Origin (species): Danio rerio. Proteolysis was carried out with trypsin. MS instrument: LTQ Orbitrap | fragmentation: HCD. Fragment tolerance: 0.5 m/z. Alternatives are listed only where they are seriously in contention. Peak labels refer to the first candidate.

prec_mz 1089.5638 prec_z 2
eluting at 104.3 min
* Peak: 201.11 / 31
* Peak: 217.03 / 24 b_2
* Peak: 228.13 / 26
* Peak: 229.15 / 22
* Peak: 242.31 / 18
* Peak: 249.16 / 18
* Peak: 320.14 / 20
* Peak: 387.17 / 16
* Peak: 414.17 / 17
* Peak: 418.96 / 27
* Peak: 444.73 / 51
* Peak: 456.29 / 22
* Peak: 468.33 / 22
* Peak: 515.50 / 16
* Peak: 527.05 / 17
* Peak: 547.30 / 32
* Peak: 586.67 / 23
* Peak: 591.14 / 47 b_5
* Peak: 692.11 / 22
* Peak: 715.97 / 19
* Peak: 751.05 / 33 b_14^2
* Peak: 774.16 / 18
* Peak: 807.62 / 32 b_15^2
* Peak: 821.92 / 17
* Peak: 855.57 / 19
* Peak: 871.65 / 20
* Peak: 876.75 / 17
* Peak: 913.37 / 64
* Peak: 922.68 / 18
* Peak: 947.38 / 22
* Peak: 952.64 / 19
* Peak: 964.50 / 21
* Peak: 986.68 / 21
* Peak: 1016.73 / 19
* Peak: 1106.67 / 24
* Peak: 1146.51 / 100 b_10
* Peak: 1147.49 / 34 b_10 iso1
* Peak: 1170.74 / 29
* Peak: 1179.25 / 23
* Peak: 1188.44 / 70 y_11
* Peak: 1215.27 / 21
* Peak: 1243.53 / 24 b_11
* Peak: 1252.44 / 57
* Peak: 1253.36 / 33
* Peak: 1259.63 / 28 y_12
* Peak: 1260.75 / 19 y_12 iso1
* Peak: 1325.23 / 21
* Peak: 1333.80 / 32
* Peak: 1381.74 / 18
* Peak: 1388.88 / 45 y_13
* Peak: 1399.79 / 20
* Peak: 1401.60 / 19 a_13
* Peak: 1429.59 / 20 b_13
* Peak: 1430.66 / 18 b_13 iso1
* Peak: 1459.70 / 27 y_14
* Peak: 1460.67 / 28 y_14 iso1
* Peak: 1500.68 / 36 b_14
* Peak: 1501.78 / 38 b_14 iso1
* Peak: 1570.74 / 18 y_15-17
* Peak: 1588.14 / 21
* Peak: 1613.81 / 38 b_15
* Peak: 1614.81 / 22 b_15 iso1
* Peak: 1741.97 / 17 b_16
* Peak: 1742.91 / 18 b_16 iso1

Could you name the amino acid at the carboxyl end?
Valine, V.

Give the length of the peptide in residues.
Length: 20 residues.

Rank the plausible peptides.
TDVQFQAEARPSVALQTFAV (very strong)